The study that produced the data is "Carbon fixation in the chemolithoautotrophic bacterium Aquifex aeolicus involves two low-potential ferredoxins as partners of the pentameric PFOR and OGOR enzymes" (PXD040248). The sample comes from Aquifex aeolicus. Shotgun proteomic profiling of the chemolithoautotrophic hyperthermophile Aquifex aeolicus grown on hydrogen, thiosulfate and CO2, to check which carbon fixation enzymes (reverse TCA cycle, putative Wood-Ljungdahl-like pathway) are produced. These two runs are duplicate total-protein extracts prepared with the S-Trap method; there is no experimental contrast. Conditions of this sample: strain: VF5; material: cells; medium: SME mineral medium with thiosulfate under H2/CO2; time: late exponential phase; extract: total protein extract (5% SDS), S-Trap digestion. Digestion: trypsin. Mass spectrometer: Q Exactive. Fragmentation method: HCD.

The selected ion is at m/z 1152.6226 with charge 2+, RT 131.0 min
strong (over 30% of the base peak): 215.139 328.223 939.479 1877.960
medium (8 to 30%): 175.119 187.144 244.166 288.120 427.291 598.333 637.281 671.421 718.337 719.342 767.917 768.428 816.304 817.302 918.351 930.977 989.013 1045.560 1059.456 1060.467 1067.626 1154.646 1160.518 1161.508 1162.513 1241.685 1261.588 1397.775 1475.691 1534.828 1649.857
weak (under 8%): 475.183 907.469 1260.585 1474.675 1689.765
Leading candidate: TIIVPMDHGVSSGPIEGIVNIR (prob. 99%)
Mods: none
Formula: C101H170N28O31S
Precursor error: -0.0 ppm
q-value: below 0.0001
Protein's organism: Aquifex aeolicus
Residues the ladder does not order: T1-I2, P5-M6, G9-V10, G13-E16, G17-I21
Peak identities: y1 175.119, y6 671.421, y10 1067.626, y11 1154.646, y12 1241.685, y14 1397.775, y15 1534.828, y15^2 767.917, y16 1649.857, y18 1877.960, y18^2 939.479, y19^2 989.013, y20^2 1045.560, b2 215.139, b3 328.223, b4 427.291, b8 907.469, a2 187.144